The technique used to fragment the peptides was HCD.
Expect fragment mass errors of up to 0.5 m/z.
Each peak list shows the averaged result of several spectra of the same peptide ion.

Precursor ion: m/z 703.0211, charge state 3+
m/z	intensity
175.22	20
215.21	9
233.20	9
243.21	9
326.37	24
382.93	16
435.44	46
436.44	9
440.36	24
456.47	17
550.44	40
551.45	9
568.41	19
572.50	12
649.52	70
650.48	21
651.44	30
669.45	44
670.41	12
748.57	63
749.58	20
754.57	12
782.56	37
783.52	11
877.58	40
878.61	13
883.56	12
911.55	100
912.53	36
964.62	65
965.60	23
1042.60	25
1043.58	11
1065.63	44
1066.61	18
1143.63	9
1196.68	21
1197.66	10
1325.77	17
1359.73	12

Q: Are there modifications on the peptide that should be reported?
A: No modifications to list.

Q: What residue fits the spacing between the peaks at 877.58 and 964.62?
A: For a gap of 87.04, the match is serine (S), with residue mass 87.03.

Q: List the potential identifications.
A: RAPDQTLEMTSEVVDFLR
Estimated confidence: 0.99

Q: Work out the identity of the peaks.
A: 911.55 [b8] | 649.52 [y5] | 964.62 [y8] | 748.57 [y6] | 435.44 [y3] | 1065.63 [y9] | 669.45 [b6] | 550.44 [y4] | 877.58 [y7] | 782.56 [b7] | 912.53 [b8 iso1] | 651.44 [b6-H2O] | 1042.60 [b9] | 440.36 [b4] | 965.60 [y8 iso1] | 1196.68 [y10] | 650.48 [y5 iso1] | 175.22 [y1] | 749.58 [y6 iso1] | 568.41 [b5] | 1066.61 [y9 iso1] | 456.47 [b8++] | 1325.77 [y11] | 878.61 [y7 iso1] | 572.50 [b10++] | 1359.73 [b12] | 754.57 [a7] | 670.41 [b6 iso1] | 1043.58 [b9 iso1] | 783.52 [b7 iso1] | 1197.66 [y10 iso1] | 551.45 [y4 iso1] | 436.44 [y3 iso1] | 1143.63 [b10]